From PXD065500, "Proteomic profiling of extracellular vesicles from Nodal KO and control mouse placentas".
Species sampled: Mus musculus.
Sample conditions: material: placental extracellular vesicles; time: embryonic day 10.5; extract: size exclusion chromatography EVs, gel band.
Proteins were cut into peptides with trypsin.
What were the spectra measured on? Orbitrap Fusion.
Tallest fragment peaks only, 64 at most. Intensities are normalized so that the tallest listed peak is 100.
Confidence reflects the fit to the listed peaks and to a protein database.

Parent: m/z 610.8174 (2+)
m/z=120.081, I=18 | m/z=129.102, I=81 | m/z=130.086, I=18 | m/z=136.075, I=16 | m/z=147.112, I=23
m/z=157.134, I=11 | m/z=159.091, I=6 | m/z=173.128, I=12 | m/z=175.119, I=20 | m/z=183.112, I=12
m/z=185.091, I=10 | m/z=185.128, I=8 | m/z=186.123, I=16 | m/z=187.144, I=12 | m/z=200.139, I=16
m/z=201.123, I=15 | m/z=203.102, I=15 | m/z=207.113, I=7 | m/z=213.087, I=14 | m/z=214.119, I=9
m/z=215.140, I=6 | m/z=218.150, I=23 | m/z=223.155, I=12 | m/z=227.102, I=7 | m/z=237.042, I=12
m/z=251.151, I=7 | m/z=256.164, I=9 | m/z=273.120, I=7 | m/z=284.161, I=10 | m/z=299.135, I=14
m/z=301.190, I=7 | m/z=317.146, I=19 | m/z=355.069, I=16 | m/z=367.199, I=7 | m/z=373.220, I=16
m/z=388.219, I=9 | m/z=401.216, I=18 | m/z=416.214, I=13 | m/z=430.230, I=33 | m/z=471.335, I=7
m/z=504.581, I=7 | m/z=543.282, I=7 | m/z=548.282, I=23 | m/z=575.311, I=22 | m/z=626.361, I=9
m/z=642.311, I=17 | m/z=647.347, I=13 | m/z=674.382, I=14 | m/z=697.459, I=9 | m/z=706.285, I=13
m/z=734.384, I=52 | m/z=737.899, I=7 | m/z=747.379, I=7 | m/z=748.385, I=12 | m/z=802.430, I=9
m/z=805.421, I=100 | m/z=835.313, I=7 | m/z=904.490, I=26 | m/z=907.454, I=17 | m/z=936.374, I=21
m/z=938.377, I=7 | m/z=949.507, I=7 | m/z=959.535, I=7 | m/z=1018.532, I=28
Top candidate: TTNVASVFPER, confident, 99%
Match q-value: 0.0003; Source protein: Glycerophosphoinositol inositolphosphodiesterase GDPD2 (Gdpd2, Q9ESM6); Protein's organism: Mus musculus; Observed mass: 1219.620 Da
Explained peaks:
m/z=120.081, I=18 "F immonium" | m/z=129.102, I=81 "?" | m/z=130.086, I=18 "?" | m/z=136.075, I=16 "?" | m/z=147.112, I=23 "?"
m/z=157.134, I=11 "?" | m/z=159.091, I=6 "?" | m/z=173.128, I=12 "?" | m/z=175.119, I=20 "y1" | m/z=183.112, I=12 "?"
m/z=185.091, I=10 "b2-H2O" | m/z=185.128, I=8 "?" | m/z=186.123, I=16 "?" | m/z=187.144, I=12 "?" | m/z=200.139, I=16 "?"
m/z=201.123, I=15 "?" | m/z=203.102, I=15 "b2" | m/z=207.113, I=7 "?" | m/z=213.087, I=14 "?" | m/z=214.119, I=9 "?"
m/z=215.140, I=6 "?" | m/z=218.150, I=23 "?" | m/z=223.155, I=12 "?" | m/z=227.102, I=7 "?" | m/z=237.042, I=12 "?"
m/z=251.151, I=7 "?" | m/z=256.164, I=9 "?" | m/z=273.120, I=7 "?" | m/z=284.161, I=10 "?" | m/z=299.135, I=14 "b3-H2O"
m/z=301.190, I=7 "?" | m/z=317.146, I=19 "b3" | m/z=355.069, I=16 "?" | m/z=367.199, I=7 "?" | m/z=373.220, I=16 "?"
m/z=388.219, I=9 "a4" | m/z=401.216, I=18 "y3" | m/z=416.214, I=13 "b4" | m/z=430.230, I=33 "?" | m/z=471.335, I=7 "?"
m/z=504.581, I=7 "?" | m/z=543.282, I=7 "?" | m/z=548.282, I=23 "y4" | m/z=575.311, I=22 "?" | m/z=626.361, I=9 "?"
m/z=642.311, I=17 "?" | m/z=647.347, I=13 "y5" | m/z=674.382, I=14 "?" | m/z=697.459, I=9 "?" | m/z=706.285, I=13 "?"
m/z=734.384, I=52 "y6" | m/z=737.899, I=7 "?" | m/z=747.379, I=7 "?" | m/z=748.385, I=12 "?" | m/z=802.430, I=9 "?"
m/z=805.421, I=100 "y7" | m/z=835.313, I=7 "?" | m/z=904.490, I=26 "y8" | m/z=907.454, I=17 "?" | m/z=936.374, I=21 "?"
m/z=938.377, I=7 "?" | m/z=949.507, I=7 "?" | m/z=959.535, I=7 "?" | m/z=1018.532, I=28 "y9"